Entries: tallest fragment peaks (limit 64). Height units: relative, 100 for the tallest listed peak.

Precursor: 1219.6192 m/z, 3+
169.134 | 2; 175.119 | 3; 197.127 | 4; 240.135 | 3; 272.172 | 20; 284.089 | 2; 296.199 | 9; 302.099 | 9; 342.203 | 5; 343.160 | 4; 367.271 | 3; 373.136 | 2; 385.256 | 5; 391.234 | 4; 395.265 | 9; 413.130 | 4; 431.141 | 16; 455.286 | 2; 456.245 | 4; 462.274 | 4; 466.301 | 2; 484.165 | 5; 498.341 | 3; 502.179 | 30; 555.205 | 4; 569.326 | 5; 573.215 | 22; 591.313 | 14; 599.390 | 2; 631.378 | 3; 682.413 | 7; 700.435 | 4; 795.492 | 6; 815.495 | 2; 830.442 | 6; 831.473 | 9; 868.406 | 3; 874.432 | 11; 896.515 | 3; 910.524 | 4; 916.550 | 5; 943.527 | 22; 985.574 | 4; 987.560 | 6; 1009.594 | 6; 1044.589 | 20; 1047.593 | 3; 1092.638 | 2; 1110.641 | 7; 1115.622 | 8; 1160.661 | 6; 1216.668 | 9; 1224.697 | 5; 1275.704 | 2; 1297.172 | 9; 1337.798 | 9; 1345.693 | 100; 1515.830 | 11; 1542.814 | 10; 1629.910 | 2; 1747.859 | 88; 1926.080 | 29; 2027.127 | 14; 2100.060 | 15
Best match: [Acetyl]-SGDEAAPVVVPPPVAEPAAIPEDMDLMTALELTLR - fairly high
Chemical formula: C161H262N38O54S2
Bonds covered: 16 of 34
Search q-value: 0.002
Observed mass: 3655.836 Da
Order not shown by the fragments: S1-D3, P7-V9, P12-E16, P17-I20, P21-M24, A29-L30, E31-L34
Fragment matches: y1+ 175.119, y5+ 631.378, y7+ 815.495, y8+ 916.550, y9+ 1047.593, y10+ 1160.661, y11+ 1275.704, y15+ 1747.859, y15++ 874.432, y19+ 2100.060, y24++ 1297.172, y25++ 1345.693, y29++ 1542.814, b3+ 302.099, b4+ 431.141, b5+ 502.179, b6+ 573.215, b9+ 868.406, b3-H2O+ 284.089, b4-H2O+ 413.130, b5-H2O+ 484.165, b6-H2O+ 555.205, internal PV-CO 169.134, internal PV 197.127, internal AAP 240.135, internal PVV 296.199, internal GDEA 373.136, internal VPPP 391.234, internal PVVV 395.265, internal PPPVA 462.274, internal PPPVAE 591.313

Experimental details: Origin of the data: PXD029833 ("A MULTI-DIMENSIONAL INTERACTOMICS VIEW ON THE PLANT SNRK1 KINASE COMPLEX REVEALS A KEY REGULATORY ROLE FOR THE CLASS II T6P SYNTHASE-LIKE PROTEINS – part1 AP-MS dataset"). Sample origin: Arabidopsis thaliana. Digest: trypsin.